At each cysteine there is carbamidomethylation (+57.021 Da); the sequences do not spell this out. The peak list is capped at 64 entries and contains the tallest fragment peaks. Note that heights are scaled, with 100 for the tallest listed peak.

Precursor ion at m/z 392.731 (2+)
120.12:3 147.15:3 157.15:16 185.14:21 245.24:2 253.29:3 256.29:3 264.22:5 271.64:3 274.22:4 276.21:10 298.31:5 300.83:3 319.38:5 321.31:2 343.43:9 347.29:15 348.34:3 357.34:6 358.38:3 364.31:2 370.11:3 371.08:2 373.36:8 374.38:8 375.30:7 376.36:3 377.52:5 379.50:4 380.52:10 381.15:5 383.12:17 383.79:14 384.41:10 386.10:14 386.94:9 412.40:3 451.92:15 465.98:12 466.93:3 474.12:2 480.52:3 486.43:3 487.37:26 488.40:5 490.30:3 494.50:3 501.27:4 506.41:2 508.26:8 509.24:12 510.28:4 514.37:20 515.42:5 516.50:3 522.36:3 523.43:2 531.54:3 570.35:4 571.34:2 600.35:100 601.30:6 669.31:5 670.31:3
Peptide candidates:
- ALLNPEK, 99%
Modifications: none
Elemental formula: C35H61N9O11
Calculated mass: 783.4491 Da
Neutral mass: 783.447 Da
Annotated peaks: 147.15 y1 +K, 276.21 y2 +E, 373.36 y3 +P, 487.37 y4 +N, 600.35 y5 +L, 185.14 b2 +AL, 298.31 b3 +L, 412.40 b4 +N, 509.24 b5 +P, 157.15 a2, 383.79 precursor-H2O++, 488.40 y4 M+1, 510.28 b5 M+1, 601.30 y5 M+1

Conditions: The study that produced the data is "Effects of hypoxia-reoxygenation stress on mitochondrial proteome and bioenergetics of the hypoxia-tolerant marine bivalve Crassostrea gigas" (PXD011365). Taxonomy: Magallana gigas. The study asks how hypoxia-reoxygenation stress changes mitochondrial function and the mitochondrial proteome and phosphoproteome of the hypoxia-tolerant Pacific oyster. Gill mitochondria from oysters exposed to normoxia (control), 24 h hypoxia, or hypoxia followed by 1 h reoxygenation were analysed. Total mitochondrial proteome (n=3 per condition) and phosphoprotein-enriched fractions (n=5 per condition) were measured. Experimental condition: material: gill mitochondria; extract: phosphoprotein-enriched mitochondrial proteins. Peptides were generated by digestion with trypsin. Fragments were measured at unit resolution, so match them within 0.5 m/z.